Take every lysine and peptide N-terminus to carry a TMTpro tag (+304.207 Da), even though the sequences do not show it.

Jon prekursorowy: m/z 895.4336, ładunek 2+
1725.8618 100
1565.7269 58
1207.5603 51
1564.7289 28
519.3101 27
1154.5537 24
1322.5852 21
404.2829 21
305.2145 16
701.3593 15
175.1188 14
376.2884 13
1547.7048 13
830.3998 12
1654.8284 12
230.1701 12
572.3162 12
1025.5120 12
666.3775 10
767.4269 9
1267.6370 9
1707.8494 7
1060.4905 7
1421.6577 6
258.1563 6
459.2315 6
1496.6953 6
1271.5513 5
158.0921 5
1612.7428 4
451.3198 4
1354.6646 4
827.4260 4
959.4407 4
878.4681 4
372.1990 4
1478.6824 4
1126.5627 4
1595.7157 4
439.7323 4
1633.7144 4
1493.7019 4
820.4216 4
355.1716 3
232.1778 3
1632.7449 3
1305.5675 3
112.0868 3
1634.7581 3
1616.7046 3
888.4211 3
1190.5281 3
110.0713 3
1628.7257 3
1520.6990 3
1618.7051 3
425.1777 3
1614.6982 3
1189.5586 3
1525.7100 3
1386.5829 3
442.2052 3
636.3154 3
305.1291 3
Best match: VDFTEEEISNM[Oxidation]R
Match probability: 99%
Modifications: oxidation on M11; Elemental formula: C69[13C]7H121N17[15N]2O28S; Matched intensity: 49%; Backbone bonds with an ion: 9 of 11; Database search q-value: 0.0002; Protein's organism: Mus musculus; Neutral mass: 1788.853 Da
Fragment annotation:
y10-CH4SO+: 1207.5603
b2+: 519.3101
b7+: 1154.5537
y11-CH4SO+: 1322.5852
b1+: 404.2829
tag ion: 305.2145
y6-CH4SO+: 701.3593
y1+: 175.1188
a1+: 376.2884
y7-CH4SO+: 830.3998
y5-CH4SO+: 572.3162
b6+: 1025.5120
b3+: 666.3775
b4+: 767.4269
b8+: 1267.6370
y9-CH4SO+: 1060.4905
y2-CH4SO+: 258.1563
y4-CH4SO+: 459.2315
y10+: 1271.5513
y1-NH3+: 158.0921
b9+: 1354.6646
y8-CH4SO+: 959.4407
y3-CH4SO+: 372.1990
a7+: 1126.5627
imm(R-NH3): 112.0868
y11+: 1386.5829
y5+: 636.3154
y2-NH3+: 305.1291

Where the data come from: Species: Mus musculus. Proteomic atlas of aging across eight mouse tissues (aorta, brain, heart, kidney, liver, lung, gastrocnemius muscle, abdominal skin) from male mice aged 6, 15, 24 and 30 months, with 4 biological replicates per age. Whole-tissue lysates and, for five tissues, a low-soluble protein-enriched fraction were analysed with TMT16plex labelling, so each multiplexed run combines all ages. Sample conditions: strain: C57BL/6J; genotype: wild type; mixed in run: ages 6, 15, 24 and 30 months. Protease used: trypsin. MS used: Orbitrap Fusion Lumos.